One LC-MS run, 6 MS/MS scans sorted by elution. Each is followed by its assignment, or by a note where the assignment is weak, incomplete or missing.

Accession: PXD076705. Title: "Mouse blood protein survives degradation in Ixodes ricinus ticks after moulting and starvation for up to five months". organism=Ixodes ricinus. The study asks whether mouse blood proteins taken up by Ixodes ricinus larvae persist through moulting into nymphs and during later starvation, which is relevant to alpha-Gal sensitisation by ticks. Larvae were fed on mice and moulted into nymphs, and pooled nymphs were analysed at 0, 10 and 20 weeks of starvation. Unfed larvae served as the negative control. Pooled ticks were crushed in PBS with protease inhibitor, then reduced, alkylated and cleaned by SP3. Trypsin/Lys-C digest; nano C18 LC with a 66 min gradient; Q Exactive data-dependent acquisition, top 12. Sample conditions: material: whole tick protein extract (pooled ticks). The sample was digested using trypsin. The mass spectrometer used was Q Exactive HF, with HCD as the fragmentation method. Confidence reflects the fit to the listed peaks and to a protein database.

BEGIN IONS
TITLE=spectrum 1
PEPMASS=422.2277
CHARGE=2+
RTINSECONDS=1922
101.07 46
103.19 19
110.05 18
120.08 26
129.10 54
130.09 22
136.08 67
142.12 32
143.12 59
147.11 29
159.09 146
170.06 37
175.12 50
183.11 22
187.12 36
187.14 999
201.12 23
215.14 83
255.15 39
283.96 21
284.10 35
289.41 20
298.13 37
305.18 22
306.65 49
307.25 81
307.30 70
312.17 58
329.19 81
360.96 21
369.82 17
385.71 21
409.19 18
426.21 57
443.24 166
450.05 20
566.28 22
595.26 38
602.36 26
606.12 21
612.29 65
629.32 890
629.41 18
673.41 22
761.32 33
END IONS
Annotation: a2 (187.14); y5 (629.32); y4 (443.24); imm W (159.09); b2 (215.14); y3 (329.19); y5-NH3 (612.29); y3-NH3 (312.17); y4-NH3 (426.21); y1 (175.12); y5-NH3(2+) (306.65); y2-NH3 (255.15)
Putative IDs: {"TIWNGPR": 0.70, "anything else": 0.30}
Neutral mass: 842.441 Da

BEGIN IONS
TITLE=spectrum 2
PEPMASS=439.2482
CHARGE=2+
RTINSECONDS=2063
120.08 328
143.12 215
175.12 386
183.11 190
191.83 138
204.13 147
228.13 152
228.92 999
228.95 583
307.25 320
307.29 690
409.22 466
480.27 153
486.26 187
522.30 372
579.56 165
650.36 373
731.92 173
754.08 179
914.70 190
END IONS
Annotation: y3 (409.22); y1 (175.12); y5 (650.36); y4 (522.30); imm F (120.08); b2 (228.13)
Putative IDs: {"LNQLFSR": 0.80, "anything else": 0.20}
Neutral mass: 876.482 Da

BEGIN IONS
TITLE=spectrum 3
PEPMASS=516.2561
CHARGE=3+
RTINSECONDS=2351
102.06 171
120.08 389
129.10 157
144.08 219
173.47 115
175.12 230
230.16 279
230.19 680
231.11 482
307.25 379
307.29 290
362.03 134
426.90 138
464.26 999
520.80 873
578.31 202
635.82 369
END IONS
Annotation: y7(2+) (464.26); y8(2+) (520.80); imm F (120.08); y10(2+) (635.82); y1 (175.12); y9(2+) (578.31); a1 (102.06)
Putative IDs: {"EFDDLPIEEQRR": 0.90}
Modified residues: none
Backbone bonds with an ion: 5 of 11
Neutral mass: 1545.746 Da

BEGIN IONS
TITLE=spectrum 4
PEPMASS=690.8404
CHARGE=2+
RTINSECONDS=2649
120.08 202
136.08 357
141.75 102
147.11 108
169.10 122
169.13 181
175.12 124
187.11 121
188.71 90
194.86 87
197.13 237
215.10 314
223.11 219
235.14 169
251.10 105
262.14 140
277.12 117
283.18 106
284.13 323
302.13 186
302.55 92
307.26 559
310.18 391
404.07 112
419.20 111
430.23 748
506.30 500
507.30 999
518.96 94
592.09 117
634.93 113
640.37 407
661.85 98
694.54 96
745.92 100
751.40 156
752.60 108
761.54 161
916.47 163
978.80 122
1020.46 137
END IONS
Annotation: y4 (430.23); y6 (640.37); imm Y (136.08); b3-H2O (284.13); b2 (215.10); imm F (120.08); b3 (302.13); y8 (916.47); y7-H2O (751.40); y2 (262.14); a2 (187.11); y1 (147.11)
Putative IDs: {"VDSYFEPLPADK": 0.90}
Modified residues: none
Backbone bonds with an ion: 7 of 11
Neutral mass: 1379.666 Da

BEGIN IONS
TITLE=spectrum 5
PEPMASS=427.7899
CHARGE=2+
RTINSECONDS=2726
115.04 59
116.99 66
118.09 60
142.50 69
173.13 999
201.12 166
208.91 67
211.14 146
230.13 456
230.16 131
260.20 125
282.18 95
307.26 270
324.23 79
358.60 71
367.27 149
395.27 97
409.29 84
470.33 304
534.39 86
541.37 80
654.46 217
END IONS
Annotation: a2 (173.13); y4 (470.33); y6 (654.46); b2 (201.12); int(PL) (211.14); y2 (260.20); int(LAP) (282.18); y5 (541.37); int(PLI) (324.23)
Putative IDs: {"SILAPLIK": 0.80, "anything else": 0.20}
Neutral mass: 853.565 Da

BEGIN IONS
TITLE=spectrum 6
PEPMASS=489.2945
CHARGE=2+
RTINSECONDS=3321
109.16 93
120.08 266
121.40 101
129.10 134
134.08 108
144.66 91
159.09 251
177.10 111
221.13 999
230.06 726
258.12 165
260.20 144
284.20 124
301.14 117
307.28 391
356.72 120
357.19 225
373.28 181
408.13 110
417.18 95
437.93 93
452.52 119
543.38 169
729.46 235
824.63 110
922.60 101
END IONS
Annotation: a2 (221.13); imm F (120.08); imm W (159.09); y6 (729.46); int(WAV) (357.19); y3 (373.28); y5 (543.38); int(WA) (258.12); y2 (260.20); y1-H2O (129.10); int(AVL) (284.20); y6-NH3(2+) (356.72)
Putative IDs: {"TFWAVLLK": 0.80, "anything else": 0.20}
Neutral mass: 976.574 Da